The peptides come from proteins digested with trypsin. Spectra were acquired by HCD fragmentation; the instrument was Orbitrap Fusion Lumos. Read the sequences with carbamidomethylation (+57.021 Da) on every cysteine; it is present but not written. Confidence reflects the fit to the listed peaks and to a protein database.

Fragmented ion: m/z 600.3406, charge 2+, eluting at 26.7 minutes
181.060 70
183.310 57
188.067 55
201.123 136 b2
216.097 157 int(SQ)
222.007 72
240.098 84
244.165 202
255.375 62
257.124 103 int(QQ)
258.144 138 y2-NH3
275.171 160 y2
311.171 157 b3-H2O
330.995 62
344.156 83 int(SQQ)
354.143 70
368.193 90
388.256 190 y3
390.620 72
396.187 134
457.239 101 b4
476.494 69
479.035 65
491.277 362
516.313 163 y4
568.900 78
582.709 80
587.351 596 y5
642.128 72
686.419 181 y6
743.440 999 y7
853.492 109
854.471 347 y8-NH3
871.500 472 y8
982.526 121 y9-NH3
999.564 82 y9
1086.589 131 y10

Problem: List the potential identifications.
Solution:
1. LSQQGVAQLQK	confident, 99%

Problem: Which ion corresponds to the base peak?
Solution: The ion y7 gives the peak at m/z 743.440; it corresponds to the last 7 residues (GVAQLQK), charge 1+.

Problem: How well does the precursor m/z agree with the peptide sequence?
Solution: The deviation from the calculated m/z of 600.3408 is -0.3 ppm.

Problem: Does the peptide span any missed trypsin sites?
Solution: No missed cleavages.

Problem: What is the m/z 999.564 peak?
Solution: Ion y9 is the peak at m/z 999.564: the last 9 residues (QQGVAQLQK), charge 1+.